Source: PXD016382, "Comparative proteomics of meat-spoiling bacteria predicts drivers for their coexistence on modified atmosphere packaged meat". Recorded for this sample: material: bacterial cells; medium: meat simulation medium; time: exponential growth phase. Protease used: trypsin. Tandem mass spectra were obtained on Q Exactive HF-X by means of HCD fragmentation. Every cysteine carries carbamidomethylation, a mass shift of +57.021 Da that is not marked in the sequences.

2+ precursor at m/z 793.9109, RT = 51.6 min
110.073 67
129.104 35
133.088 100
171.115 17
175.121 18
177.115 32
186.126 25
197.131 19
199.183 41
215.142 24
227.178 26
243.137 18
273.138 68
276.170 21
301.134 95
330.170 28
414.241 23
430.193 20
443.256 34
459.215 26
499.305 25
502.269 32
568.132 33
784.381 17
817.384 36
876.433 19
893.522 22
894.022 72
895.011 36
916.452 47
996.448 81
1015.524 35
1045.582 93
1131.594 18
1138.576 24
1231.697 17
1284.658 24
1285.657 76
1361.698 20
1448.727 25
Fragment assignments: y1-H2O (129.10) | b2-H2O (197.13) | b2 (215.14) | b4 (459.22) | y7 (817.38) | y8 (916.45) | y9 (1015.52)
Putative peptide: LTEDLVVSGTFYDK
Reliability: 0.90
Chemical formula: C72H111N15O25 | Calculated mass: 1585.7876 Da | Matched intensity: 15% | Cleavages seen: 5 of 13 | Protein's organism: Carnobacterium maltaromaticum | Precursor neutral mass: 1585.807 Da | Order taken from the database: L1-T2, E3-D4, S8-K14